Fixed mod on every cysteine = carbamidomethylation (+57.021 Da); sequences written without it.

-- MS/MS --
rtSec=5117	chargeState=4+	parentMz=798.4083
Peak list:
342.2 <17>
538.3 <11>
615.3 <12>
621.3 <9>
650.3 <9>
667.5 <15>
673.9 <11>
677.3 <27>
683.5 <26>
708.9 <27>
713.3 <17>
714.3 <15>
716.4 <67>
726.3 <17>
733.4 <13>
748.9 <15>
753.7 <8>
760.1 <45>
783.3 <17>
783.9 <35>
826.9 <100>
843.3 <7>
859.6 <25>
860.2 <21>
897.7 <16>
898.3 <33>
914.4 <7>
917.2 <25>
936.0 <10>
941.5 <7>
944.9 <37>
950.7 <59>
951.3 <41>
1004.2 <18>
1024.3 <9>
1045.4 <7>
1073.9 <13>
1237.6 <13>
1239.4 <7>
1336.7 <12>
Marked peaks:
342.2,y2 +CY
615.3,y5 +DGT
914.4,y8 +AEV
1045.4,y9 +M
944.9,y26(3+)
897.7,b25(3+)
1336.7,b25-H2O(2+)
783.3,y22(3+) or b22(3+)
Putative peptide: TQKTIDRLAGKPTHVNVSVVMAEVDGTCY selected as M+1 (0.80); alternatively TQKTIDRLAGKPTHVN(deam)VSVVMAEVDGTCY (0.05)
Source protein: Isoform 1 of Immunoglobulin heavy constant alpha 1 (IGHA1, P01876-1)
Residues: 325-353
Species: Homo sapiens

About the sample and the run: Taxon: Homo sapiens. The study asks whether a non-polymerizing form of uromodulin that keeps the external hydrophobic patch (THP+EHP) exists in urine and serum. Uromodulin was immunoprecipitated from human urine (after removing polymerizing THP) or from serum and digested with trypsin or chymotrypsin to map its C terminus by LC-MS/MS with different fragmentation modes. Sample details: method: Orbitrap Fusion Lumos, chymotrypsin digest, CID. The digestion used chymotrypsin. Note that fragmentation was by CID. Fragments were measured at unit resolution, so match them within 0.5 m/z.